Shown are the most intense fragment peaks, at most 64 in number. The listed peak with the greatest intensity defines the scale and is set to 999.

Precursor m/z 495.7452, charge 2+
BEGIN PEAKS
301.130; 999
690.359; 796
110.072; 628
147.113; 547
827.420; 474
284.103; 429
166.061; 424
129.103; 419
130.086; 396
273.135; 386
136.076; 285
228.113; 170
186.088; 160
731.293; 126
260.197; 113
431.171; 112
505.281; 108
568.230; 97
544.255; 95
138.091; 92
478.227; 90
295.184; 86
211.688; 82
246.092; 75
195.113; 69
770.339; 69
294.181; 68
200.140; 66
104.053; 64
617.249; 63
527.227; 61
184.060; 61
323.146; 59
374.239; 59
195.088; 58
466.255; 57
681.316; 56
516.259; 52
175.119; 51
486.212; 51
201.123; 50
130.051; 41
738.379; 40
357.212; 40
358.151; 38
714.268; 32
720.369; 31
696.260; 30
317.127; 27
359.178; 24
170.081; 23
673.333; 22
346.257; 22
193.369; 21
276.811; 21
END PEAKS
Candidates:
1. YHGQMNIK	near certain, 99%
PTMs: none
Formula: C43H67N13O12S
Mass error: +0.6 ppm
Cleavages seen: 7 of 7
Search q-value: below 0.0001
Source protein: Flagellar assembly factor FliW (fliW, P96503)
Observed mass: 989.476 Da
Peaks accounted for:
104.053: M immonium
110.072: H immonium
129.103: y1-H2O
130.086: y1-NH3
136.076: Y immonium
147.113: y1
186.088: internal GQ
195.088: internal HG
246.092: internal MN
260.197: y2
273.135: a2
301.130: b2
317.127: internal GQM
323.146: internal HGQ
357.212: y3-NH3
358.151: b3
359.178: internal MNI
374.239: y3
431.171: internal GQMN
486.212: b4
505.281: y4
617.249: b5
673.333: y6-NH3
690.359: y6
714.268: b6-NH3
731.293: b6
827.420: y7

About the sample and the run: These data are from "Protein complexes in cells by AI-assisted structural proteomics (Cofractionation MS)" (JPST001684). Sample source (organism): Bacillus subtilis subsp. subtilis str. 168. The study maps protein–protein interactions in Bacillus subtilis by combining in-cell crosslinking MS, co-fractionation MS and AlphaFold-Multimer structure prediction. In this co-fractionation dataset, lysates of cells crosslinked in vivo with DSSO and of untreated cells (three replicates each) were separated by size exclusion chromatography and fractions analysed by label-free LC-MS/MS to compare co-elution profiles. Protease: trypsin. Data acquired on Q Exactive.